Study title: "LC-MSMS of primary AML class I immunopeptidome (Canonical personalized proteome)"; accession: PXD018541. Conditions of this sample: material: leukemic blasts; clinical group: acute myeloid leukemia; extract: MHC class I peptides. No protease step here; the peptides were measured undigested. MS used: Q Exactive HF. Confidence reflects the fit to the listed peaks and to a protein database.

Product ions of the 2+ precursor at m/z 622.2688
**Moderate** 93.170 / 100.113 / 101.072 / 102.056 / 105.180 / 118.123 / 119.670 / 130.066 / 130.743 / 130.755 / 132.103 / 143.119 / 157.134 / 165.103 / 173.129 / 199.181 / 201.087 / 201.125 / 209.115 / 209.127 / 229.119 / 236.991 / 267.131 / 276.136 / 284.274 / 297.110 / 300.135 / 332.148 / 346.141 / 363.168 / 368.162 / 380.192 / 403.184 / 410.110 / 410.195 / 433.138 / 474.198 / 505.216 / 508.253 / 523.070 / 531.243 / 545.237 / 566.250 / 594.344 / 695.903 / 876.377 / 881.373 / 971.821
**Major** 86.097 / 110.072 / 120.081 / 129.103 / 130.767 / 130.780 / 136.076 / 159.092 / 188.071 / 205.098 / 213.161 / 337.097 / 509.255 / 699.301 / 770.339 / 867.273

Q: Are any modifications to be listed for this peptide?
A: Yes, namely cyclisation to pyroglutamate on the N-terminus.

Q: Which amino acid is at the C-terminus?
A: Tryptophan (W).

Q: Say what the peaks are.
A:
imm. Q	101.072
imm. H	110.072
imm. F	120.081
imm. Y	136.076
imm. W	159.092
y(1)	205.098
int GHH	332.148
b(3)	346.141
int SFQ	363.168
y(2)	368.162
int AGHH	403.184
b(4)	474.198
y(3)	505.216
b(5)	545.237
y(5)	699.301
y(6)	770.339
b(8)	876.377
y(7)-NH3	881.373

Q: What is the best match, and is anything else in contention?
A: (-17.03)-QSFQAGHHYW
Certainty: 99%

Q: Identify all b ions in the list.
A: b3, b4, b5 and b8.